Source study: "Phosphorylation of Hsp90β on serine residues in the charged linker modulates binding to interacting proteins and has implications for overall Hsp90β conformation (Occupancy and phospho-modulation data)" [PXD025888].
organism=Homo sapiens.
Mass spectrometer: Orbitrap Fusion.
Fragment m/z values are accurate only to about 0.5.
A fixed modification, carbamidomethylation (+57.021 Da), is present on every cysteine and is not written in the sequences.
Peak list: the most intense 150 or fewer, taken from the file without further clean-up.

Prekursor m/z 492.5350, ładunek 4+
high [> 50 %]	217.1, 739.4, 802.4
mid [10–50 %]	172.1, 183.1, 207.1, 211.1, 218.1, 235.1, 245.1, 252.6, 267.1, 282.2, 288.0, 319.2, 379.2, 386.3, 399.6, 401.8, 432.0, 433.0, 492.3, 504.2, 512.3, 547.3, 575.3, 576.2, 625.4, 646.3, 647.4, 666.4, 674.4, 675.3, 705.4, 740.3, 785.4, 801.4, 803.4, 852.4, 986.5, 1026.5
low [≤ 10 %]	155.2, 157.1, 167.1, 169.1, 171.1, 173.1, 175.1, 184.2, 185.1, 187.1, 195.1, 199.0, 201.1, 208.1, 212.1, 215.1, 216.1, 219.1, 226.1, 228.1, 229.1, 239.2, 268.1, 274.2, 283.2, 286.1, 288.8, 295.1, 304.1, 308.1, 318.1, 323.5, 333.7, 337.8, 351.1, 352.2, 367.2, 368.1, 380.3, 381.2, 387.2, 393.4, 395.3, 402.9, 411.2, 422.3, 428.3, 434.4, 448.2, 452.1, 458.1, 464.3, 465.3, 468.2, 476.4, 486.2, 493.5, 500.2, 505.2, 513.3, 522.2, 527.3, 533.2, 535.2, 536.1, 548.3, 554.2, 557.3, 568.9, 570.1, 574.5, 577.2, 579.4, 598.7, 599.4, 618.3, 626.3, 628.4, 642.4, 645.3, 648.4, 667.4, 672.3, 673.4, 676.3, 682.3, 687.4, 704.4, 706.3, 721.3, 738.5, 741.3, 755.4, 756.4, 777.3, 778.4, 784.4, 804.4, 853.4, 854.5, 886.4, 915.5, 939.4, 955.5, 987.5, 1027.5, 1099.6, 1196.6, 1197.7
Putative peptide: R[Label:13C(6)15N(4)]HEAAVPPLAIPSAR[Label:13C(6)15N(4)]PEK[Label:13C(6)15N(2)] (99%)
Precursor mass error: +0.1 ppm
Bonds covered: 15 of 17
Order not fixed by the main ion series: R1-H2, P16-E17
Assignments: [(155.2, "y1"), (381.2, "y3"), (547.3, "y4"), (618.3, "y5"), (705.4, "y6"), (802.4, "y7"), (401.8, "y7²⁺"), (915.5, "y8"), (986.5, "y9"), (1099.6, "y10"), (304.1, "b2"), (217.1, "b3²⁺"), (504.2, "b4"), (252.6, "b4²⁺"), (575.3, "b5"), (674.4, "b6"), (337.8, "b6²⁺"), (386.3, "b7²⁺"), (267.1, "y2-NH3"), (784.4, "y7-H2O"), (574.5, "b11-H2O²⁺"), (666.4, "b13-H2O²⁺"), (646.3, "a6"), (548.3, "y4 iso1"), (576.2, "b5 iso1"), (706.3, "y6 iso1"), (803.4, "y7 iso1"), (987.5, "y9 iso1")]